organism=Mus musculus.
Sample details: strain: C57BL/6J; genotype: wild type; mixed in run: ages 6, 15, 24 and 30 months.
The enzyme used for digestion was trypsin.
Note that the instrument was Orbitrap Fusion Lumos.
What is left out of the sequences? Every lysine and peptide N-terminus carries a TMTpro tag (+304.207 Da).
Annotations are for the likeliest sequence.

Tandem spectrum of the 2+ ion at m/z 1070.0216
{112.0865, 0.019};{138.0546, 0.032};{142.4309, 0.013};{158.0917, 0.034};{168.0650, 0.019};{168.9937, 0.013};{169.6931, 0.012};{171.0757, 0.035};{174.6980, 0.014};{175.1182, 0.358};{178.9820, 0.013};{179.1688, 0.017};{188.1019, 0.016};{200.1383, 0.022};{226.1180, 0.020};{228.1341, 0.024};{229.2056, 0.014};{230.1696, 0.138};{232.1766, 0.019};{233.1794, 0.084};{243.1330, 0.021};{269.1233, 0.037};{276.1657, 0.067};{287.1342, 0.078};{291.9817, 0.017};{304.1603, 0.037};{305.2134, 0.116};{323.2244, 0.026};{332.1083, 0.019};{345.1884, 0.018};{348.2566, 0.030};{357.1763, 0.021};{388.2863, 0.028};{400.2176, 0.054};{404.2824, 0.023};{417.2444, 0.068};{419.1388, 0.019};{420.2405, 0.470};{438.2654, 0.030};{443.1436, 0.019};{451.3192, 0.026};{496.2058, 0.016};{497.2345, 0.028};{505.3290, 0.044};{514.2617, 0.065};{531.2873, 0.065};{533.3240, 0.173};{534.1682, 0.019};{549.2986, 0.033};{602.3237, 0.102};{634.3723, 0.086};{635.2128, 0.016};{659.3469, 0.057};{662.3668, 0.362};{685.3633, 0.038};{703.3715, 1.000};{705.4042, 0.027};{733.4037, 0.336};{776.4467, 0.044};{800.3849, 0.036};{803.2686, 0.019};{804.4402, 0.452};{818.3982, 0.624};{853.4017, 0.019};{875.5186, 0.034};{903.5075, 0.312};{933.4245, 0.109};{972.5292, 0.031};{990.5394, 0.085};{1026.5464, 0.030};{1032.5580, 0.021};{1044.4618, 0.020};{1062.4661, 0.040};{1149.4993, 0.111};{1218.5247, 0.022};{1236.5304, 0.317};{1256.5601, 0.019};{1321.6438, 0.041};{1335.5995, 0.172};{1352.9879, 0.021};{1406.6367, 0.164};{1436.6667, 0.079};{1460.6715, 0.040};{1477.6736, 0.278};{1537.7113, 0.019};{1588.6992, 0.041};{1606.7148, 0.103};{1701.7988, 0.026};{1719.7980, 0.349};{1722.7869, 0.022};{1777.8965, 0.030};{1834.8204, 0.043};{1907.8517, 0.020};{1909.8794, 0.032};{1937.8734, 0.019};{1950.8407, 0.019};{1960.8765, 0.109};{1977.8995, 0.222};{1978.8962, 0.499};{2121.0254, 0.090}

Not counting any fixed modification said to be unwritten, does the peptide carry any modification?
No reportable modification.

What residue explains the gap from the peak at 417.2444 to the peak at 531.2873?
Delta = 114.0429; match: asparagine (N) (residue mass 114.0429).

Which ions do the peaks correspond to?
112.0865: immonium R-NH3
158.0917: y1-NH3
175.1182: y1
200.1383: int. NL-CO
228.1341: int. NL
243.1330: int. LE
287.1342: y2-NH3
304.1603: y2
305.2134: intact tag
332.1083: int. SED
357.1763: int. NLE
400.2176: y3-NH3
417.2444: y3
419.1388: int. SSED
420.2405: b1
505.3290: a2
514.2617: y4-NH3
531.2873: y4
533.3240: b2
602.3237: y5
634.3723: a3
662.3668: b3
685.3633: y6-H2O
703.3715: y6
705.4042: a4
733.4037: b4
776.4467: a5
800.3849: y7-H2O
804.4402: b5
818.3982: y7
875.5186: a6
903.5075: b6
933.4245: y8
972.5292: b7-H2O
990.5394: b7
1044.4618: y9-H2O
1062.4661: y9
1149.4993: y10
1218.5247: y11-H2O
1236.5304: y11
1321.6438: b10
1335.5995: y12
1406.6367: y13
1436.6667: b11
1477.6736: y14
1537.7113: b12
1588.6992: y15-H2O
1606.7148: y15
1701.7988: y16-H2O
1719.7980: y16
1722.7869: b14

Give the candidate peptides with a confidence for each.
DLEAAVSSEDDTANLER
Match confidence: very high

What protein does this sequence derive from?
Immunity-related GTPase family M protein 3 (Igtp, Q9DCE9), residues 297 to 313.

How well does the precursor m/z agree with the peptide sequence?
The calculated m/z equals 1070.0223; accordingly, the error equals -0.6 ppm.